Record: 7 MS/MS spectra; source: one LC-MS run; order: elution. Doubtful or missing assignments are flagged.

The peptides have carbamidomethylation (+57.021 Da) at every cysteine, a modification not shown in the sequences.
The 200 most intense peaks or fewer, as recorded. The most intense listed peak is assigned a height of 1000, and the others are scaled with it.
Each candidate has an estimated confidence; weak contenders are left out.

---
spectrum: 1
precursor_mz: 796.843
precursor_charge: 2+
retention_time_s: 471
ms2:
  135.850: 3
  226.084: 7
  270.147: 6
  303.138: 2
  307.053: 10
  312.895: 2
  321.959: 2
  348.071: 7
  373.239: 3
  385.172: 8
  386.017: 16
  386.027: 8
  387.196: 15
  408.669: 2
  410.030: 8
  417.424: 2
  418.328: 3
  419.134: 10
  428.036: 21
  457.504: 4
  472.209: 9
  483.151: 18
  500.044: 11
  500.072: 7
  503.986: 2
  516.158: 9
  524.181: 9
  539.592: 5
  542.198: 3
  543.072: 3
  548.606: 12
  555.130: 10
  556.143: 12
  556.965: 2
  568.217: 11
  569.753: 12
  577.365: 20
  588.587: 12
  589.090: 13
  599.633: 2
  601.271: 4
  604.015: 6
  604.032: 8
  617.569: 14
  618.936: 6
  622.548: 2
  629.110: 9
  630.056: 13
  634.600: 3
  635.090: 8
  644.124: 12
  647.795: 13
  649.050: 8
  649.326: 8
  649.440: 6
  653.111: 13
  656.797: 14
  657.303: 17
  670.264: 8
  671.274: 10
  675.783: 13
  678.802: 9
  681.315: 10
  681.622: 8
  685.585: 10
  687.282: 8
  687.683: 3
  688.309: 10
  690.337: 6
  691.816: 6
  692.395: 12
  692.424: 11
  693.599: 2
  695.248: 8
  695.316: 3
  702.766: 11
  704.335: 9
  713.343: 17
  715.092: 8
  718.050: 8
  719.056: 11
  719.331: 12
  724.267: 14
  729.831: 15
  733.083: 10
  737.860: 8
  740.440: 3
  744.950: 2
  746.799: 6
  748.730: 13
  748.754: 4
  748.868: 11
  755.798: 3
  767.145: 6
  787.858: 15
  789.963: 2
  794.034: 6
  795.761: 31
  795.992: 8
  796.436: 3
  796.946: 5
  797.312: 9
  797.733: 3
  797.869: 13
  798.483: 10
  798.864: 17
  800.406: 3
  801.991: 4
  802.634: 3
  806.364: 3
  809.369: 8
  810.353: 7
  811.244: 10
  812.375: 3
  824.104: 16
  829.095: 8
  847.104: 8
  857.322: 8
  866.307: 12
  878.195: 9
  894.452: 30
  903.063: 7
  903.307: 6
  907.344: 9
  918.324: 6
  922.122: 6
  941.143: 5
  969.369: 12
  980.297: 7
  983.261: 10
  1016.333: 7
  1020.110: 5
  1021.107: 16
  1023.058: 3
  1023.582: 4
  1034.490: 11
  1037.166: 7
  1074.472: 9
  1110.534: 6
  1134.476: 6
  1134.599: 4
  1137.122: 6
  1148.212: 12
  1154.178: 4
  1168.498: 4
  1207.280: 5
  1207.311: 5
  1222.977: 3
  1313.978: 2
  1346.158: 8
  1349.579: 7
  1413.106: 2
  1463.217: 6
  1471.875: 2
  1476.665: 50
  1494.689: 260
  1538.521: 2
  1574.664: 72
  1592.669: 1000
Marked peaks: 577.365 is y_5 | 692.395 is y_6 +D | 894.452 is y_8 +SD | 1110.534 is y_10 +SE | 656.797 is y_12++ +SD | 713.343 is y_13++ +L | 483.151 is b_4 | 647.795 is y_12-H2O++ | 704.335 is y_13-H2O++ | 270.147 is b_3-H3PO4 | 385.172 is b_4-H3PO4 | 472.209 is b_5-H3PO4 | 918.324 is b_9-H3PO4 | 1592.669 is precursor | 657.303 is y_12++ 13C
Ranking:
- S(+79.97)LSDSESDDSKSKK - likely
- SLS(+79.97)DSESDDSKSKK - unlikely
Protein: Chromobox protein homolog 3 (CBX3, Q13185); Protein's organism: Homo sapiens

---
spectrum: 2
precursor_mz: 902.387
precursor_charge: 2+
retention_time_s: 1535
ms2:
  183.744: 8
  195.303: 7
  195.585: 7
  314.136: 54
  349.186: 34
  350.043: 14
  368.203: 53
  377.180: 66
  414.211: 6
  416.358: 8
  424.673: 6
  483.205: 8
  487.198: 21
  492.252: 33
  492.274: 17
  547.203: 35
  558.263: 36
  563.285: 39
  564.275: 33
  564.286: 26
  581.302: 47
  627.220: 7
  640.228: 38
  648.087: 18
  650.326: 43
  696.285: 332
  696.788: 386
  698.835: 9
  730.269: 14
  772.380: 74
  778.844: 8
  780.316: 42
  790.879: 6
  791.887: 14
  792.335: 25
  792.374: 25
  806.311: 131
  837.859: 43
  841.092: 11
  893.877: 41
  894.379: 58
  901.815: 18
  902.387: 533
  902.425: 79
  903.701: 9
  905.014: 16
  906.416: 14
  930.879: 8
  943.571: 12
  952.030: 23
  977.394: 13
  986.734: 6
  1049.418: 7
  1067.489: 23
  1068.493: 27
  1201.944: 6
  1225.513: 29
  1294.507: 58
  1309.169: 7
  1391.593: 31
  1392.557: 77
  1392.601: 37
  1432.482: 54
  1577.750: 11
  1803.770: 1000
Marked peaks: 547.203 is y_3 +Y(+79.97)ER | 806.311 is y_6 +SAT | 1294.507 is y_11 | 1391.593 is y_12 +P | 696.285 is y_12++ | 837.859 is y_15++ +PSV | 314.136 is b_3 +EPS | 581.302 is b_6 +VPA | 780.316 is y_14-H2O++ | 492.252 is b_5-H2O | 563.285 is b_6-H2O | 650.326 is b_7-H2O | 1067.489 is b_11-H2O | 893.877 is precursor-NH3++ | 902.387 is precursor++ | 1803.770 is precursor | 487.198 is int PASCA | 564.286 is b_6-H2O 13C | 696.788 is y_12++ 13C | 894.379 is precursor-NH3++ 13C | 1068.493 is b_11-H2O 13C | 1392.601 is y_12 13C
Ranking:
- EPSVPASCAVSATY(+79.97)ER - probable
Molecular formula: C72H115N20O30PS; Protein: La-related protein 4B (LARP4B, Q92615); Protein's organism: Homo sapiens

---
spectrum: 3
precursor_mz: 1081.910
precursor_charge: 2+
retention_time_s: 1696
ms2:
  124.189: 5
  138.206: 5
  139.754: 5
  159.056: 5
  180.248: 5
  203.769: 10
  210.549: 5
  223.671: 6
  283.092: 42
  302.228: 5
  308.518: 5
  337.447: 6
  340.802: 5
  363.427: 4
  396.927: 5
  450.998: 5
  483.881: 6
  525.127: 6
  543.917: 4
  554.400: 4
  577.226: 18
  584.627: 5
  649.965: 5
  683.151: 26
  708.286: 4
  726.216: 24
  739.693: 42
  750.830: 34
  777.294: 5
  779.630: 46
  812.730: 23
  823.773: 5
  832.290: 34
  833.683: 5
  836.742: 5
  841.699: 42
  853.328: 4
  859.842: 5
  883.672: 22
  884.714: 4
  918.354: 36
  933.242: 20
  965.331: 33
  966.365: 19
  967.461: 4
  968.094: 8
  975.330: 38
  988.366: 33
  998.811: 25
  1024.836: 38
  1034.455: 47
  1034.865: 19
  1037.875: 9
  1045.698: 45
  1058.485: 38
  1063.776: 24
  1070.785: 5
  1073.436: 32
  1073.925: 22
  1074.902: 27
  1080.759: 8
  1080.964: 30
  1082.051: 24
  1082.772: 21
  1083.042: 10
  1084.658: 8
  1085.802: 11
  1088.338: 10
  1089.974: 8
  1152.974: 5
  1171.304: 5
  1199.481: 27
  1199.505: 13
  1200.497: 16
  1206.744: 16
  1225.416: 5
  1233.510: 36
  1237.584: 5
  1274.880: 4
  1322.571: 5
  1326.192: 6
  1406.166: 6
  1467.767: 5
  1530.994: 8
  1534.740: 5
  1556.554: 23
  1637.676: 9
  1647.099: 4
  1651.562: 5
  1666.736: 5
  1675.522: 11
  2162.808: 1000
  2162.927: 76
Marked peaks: 1556.554 is y_11 | 965.331 is b_8 | 853.328 is y_6-H2O | 832.290 is b_7-H2O | 2162.808 is precursor
Ranking:
- STPYSAY(+79.97)DPETY(+79.97)TGHWK - unlikely
- STPYSAY(+79.97)DPETYT(+79.97)GHWK - unlikely
- STPYSAY(+79.97)DPET(+79.97)YTGHWK - unlikely

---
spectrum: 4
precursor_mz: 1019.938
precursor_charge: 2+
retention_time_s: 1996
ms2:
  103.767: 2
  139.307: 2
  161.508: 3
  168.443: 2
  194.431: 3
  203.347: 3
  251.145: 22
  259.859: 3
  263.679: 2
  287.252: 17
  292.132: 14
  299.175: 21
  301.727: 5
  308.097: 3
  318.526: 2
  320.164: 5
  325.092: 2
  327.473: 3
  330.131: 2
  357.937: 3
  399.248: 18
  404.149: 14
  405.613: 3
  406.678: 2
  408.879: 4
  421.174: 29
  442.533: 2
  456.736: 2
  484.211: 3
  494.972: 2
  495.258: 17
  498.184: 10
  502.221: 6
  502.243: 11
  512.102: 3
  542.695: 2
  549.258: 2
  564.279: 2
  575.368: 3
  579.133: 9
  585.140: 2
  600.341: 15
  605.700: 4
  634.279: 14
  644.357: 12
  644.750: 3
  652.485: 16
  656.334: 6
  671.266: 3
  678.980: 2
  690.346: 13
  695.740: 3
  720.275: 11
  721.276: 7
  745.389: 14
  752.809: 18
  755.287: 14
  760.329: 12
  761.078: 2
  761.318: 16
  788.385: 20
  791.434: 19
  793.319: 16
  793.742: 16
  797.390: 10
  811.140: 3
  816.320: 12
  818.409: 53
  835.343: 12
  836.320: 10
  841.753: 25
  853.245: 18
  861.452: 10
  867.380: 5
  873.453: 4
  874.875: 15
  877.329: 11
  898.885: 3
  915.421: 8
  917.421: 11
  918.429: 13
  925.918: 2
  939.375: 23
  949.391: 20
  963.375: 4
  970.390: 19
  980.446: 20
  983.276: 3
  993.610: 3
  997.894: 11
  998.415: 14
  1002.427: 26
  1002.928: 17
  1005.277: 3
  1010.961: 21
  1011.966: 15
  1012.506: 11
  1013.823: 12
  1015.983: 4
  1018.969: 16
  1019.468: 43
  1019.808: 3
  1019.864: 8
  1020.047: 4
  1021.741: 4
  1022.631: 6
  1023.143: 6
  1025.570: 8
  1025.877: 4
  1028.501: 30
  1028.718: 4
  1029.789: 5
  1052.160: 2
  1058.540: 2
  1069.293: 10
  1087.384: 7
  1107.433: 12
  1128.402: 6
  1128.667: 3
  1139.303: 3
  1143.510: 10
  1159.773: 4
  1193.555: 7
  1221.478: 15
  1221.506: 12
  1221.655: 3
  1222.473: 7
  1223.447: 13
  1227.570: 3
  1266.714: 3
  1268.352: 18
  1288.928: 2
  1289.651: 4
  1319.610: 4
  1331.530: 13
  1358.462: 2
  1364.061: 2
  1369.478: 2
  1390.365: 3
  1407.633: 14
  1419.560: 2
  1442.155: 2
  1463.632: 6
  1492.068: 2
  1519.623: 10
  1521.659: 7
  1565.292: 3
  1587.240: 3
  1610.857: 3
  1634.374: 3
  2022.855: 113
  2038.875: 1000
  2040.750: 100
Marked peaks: 720.275 is y_5 | 1107.433 is y_8 +LCN | 1221.478 is y_9 +N | 760.329 is y_12++ +GLQ | 292.132 is b_2 +QY | 421.174 is b_3 +E | 690.346 is b_6 +VGL | 818.409 is b_7 +Q | 1319.610 is b_11 | 1331.530 is y_10-H2O | 404.149 is b_3-NH3 | 915.421 is b_8-NH3 | 1028.501 is b_9-NH3 | 2038.875 is precursor | 721.276 is y_5 13C | 1222.473 is y_9 13C
Ranking:
- QYEVGLQNLCNSY(+79.97)QSR - likely
- QYEVGLQNLCNSYQS(+79.97)R - unlikely
- QYEVGLQNLCNS(+79.97)YQSR - unlikely
Protein: ATPase MORC2 (MORC2, Q9Y6X9); Protein's organism: Homo sapiens

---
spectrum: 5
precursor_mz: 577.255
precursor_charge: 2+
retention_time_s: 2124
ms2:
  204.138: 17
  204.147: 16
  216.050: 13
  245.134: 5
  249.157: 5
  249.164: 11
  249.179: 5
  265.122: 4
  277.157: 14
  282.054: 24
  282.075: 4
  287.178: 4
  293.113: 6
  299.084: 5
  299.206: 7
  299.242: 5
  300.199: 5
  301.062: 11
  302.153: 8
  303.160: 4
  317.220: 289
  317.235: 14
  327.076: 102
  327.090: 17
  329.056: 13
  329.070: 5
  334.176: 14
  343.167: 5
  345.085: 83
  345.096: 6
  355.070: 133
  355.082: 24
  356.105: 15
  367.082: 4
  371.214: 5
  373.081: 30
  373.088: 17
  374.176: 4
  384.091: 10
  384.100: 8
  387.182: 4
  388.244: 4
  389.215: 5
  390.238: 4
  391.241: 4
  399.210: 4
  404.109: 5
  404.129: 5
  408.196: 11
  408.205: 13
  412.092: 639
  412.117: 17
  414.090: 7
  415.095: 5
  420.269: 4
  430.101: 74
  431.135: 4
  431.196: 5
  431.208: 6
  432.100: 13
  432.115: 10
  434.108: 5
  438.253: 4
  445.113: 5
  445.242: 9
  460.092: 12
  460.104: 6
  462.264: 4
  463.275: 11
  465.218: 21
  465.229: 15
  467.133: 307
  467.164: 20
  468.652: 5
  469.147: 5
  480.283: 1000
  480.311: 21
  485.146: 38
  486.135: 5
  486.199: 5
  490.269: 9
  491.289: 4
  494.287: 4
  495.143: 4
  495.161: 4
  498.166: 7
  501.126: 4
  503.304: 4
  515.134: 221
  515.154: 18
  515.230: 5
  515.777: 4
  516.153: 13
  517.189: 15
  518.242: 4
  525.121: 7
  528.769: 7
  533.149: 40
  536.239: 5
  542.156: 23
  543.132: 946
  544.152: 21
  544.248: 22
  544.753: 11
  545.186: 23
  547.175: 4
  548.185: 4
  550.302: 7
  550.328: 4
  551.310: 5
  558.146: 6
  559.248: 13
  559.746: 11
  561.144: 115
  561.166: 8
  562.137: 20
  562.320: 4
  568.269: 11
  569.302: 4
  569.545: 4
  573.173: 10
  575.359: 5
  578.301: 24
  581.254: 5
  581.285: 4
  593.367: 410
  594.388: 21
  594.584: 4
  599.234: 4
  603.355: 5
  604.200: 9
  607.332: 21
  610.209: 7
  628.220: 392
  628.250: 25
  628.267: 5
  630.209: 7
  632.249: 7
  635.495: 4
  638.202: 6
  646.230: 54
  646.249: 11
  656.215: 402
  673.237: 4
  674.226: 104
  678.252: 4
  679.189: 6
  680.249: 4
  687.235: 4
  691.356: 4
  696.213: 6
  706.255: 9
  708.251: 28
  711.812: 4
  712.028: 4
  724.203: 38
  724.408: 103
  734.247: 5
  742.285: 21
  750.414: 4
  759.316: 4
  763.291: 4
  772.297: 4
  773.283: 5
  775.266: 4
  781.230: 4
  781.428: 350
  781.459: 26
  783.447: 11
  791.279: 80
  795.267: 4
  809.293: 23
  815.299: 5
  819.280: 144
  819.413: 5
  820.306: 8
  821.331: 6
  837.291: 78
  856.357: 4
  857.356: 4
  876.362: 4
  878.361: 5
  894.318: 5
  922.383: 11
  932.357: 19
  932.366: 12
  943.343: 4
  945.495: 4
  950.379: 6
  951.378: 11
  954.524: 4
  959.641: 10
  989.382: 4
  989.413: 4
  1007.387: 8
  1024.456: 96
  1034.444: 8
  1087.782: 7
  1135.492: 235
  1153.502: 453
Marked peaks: 204.138 is y_2 +GK | 317.220 is y_3 +L | 480.283 is y_4 +Y | 593.367 is y_5 +I | 724.408 is y_6 +M | 781.428 is y_7 +G | 1024.456 is y_8 +Y(+79.97) | 373.081 is b_2 +EY(+79.97) | 430.101 is b_3 +G | 561.144 is b_4 +M | 674.226 is b_5 +I | 837.291 is b_6 +Y | 950.379 is b_7 +L | 1007.387 is b_8 +G | 299.206 is y_3-H2O | 355.070 is b_2-H2O | 412.092 is b_3-H2O | 543.132 is b_4-H2O | 656.215 is b_5-H2O | 819.280 is b_6-H2O | 932.366 is b_7-H2O | 989.382 is b_8-H2O | 345.085 is a_2 | 533.149 is a_4 | 646.230 is a_5 | 809.293 is a_6 | 922.383 is a_7 | 1153.502 is precursor | 245.134 is int MI | 277.157 is int IY | 302.153 is int GMI | 334.176 is int YLG | 390.238 is int IYL | 408.196 is int MIY | 432.100 is int Y(+79.97)GM | 465.218 is int GMIY | 545.186 is int Y(+79.97)GMI
Ranking:
- EY(+79.97)GMIYLGK - confident
Molecular formula: C50H77N10O17PS; Protein: Staphylococcal nuclease domain-containing protein 1 (SND1, Q7KZF4); Protein's organism: Homo sapiens

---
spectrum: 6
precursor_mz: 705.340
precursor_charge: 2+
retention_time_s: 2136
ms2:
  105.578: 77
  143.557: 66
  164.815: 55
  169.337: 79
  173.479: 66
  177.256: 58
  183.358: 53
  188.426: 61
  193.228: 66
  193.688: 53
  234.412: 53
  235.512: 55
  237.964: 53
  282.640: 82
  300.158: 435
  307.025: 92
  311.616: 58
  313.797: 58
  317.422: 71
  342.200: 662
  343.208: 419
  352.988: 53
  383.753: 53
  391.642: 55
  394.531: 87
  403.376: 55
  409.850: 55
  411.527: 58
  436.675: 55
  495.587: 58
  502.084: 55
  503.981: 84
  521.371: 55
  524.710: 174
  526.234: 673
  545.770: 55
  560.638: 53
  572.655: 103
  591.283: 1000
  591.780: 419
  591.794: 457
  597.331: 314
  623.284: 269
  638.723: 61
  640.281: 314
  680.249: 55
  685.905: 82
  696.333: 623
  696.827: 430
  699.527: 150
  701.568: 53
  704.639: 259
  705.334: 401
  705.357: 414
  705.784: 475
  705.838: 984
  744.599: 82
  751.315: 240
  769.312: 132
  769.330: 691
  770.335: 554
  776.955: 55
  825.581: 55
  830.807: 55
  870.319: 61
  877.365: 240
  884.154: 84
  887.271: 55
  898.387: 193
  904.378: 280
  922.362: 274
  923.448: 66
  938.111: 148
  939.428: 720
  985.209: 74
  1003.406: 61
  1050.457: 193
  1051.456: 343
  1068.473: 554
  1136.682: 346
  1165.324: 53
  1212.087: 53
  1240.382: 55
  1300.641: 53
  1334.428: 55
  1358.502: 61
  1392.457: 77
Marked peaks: 640.281 is y_4 | 769.330 is y_5 +E | 939.428 is y_7 +GL | 1068.473 is y_8 +E | 591.283 is y_9++ +L | 342.200 is b_3 +EVL | 751.315 is y_5-H2O | 1050.457 is y_8-H2O | 1051.456 is y_8-NH3 | 526.234 is y_8-NH3++ | 623.284 is b_10-H2O++ | 696.333 is precursor-H2O++ | 705.334 is precursor++ | 591.780 is y_9++ 13C | 770.335 is y_5 13C
Ranking:
- EVLEGLEY(+79.97)LHK - confident
Molecular formula: C61H97N14O22P; Protein: Serine/threonine-protein kinase OSR1 (OXSR1, O95747); Protein's organism: Homo sapiens

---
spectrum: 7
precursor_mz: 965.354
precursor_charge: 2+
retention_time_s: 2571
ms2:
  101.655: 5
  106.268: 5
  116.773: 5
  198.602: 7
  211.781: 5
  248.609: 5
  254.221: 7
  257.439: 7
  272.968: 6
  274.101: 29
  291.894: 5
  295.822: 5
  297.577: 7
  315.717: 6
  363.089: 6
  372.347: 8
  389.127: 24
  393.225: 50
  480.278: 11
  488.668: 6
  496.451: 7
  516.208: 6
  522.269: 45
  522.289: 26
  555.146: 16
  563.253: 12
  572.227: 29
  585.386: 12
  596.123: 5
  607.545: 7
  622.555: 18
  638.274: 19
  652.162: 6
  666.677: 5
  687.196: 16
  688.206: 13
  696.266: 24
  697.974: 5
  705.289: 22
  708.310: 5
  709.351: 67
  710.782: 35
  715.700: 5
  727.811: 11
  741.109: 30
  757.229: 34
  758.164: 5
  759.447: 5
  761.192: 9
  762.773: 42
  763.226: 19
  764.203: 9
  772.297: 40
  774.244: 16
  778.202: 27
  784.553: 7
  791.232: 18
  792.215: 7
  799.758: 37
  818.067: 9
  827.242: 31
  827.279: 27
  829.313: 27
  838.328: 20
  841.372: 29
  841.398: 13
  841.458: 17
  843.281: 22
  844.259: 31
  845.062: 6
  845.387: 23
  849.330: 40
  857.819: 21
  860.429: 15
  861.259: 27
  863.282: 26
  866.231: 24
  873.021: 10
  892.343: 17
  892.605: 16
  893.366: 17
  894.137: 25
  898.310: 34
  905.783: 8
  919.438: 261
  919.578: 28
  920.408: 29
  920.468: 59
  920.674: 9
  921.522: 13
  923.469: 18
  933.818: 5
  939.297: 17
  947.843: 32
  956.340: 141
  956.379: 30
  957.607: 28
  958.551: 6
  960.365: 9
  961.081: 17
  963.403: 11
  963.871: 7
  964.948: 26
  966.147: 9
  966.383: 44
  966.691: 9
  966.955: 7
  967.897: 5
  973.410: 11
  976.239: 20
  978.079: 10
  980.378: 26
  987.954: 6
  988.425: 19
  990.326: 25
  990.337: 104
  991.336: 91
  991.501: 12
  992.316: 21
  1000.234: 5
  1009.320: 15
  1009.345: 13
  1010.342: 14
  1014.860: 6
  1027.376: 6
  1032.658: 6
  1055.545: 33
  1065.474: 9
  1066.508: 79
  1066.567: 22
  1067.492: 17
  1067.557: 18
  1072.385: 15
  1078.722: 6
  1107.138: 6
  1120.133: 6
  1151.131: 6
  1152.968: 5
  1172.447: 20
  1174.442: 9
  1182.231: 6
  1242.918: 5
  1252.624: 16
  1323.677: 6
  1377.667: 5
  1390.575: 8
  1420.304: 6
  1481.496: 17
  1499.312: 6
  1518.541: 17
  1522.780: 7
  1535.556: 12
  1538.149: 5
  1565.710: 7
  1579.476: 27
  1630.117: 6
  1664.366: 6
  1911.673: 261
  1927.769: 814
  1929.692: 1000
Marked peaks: 480.278 is y_4 | 841.372 is y_7 +DDM | 274.101 is b_3 +TDG | 389.127 is b_4 +D | 762.773 is y_11-NH3++ | 956.340 is precursor-H2O++
Ranking:
- TDGDY(+79.97)Y(+79.97)TLDDMFVSK - possible
- TDGDYY(+79.97)T(+79.97)LDDMFVSK - unlikely
- TDGDY(+79.97)YT(+79.97)LDDMFVSK - unlikely
Protein: CWF19-like protein 2 (CWF19L2, Q2TBE0); Protein's organism: Homo sapiens

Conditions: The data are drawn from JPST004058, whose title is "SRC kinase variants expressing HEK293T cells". The sample was sourced from Homo sapiens. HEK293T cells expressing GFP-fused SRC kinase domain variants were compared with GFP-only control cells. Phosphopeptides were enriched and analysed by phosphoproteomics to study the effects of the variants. Experimental condition: strain: HEK293T; material: cell lysate; extract: TiO2 phosphopeptide enrichment. Proteolysis was carried out with trypsin.